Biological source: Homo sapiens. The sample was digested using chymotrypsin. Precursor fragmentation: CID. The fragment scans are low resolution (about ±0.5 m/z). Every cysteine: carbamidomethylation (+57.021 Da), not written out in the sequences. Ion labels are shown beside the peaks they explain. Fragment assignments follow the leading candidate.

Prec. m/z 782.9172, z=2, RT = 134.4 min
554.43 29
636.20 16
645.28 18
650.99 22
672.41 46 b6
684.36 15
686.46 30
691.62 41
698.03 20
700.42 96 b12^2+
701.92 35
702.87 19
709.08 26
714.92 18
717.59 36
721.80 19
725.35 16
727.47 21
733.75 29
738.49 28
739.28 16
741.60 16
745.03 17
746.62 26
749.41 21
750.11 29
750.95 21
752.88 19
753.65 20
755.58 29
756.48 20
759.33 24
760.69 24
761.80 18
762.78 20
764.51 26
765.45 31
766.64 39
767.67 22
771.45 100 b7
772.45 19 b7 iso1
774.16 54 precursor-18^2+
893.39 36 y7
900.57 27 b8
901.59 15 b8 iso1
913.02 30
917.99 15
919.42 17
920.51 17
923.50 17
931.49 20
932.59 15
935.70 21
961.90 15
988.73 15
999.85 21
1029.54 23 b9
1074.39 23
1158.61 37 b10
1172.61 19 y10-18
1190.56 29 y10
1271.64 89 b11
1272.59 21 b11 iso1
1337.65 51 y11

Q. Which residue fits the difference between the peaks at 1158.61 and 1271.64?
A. gap=113.03; residue=leucine or isoleucine (L/I); residue mass=113.08

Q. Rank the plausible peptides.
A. {"VKFPSIVEEELQF": "very strong, 99%"}

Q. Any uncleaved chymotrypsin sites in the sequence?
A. Yes, 1; the enzyme did not cut after L11.

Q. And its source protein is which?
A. Interferon alpha/beta receptor 2 (IFNAR2, P48551), residues 152 to 164.